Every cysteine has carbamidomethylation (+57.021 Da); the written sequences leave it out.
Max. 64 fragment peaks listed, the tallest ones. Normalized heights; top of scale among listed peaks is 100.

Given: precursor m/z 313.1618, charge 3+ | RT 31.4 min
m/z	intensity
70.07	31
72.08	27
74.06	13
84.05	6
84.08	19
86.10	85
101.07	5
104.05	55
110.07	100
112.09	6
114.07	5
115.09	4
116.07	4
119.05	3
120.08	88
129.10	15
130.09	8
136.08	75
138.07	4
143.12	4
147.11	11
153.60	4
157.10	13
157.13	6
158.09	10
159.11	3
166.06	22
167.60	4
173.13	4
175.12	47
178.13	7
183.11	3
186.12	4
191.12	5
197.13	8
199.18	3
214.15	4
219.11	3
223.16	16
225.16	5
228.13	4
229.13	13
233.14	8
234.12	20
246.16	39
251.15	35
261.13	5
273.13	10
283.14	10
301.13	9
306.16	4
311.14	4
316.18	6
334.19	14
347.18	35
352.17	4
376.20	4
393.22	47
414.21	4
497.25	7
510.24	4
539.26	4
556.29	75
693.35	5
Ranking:
* MLHYFAR - 99%
Calculated mass: 936.4640 Da
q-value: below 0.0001
Order taken from the database: M1-L2
Annotation: 175.12 (y1 +R), 246.16 (y2 +A), 393.22 (y3 +F), 556.29 (y4 +Y), 693.35 (y5 +H), 347.18 (y5^2), 158.09 (y1-NH3), 229.13 (y2-NH3), 376.20 (y3-NH3), 539.26 (y4-NH3), 191.12 (int. FA-CO), 219.11 (int. FA), 223.16 (int. LH-CO), 251.15 (int. LH), 273.13 (int. HY-CO), 283.14 (int. YF-CO), 301.13 (int. HY), 311.14 (int. YF), 414.21 (int. LHY), 86.10 (Imm-L/I), 104.05 (Imm-M), 110.07 (Imm-H), 112.09 (Imm-R-NH3), 120.08 (Imm-F), 136.08 (Imm-Y)

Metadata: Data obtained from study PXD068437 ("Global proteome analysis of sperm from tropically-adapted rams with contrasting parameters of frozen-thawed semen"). The sample derives from Ovis aries. Protease for the digest: trypsin. The mass spectrometer was Q Exactive Plus.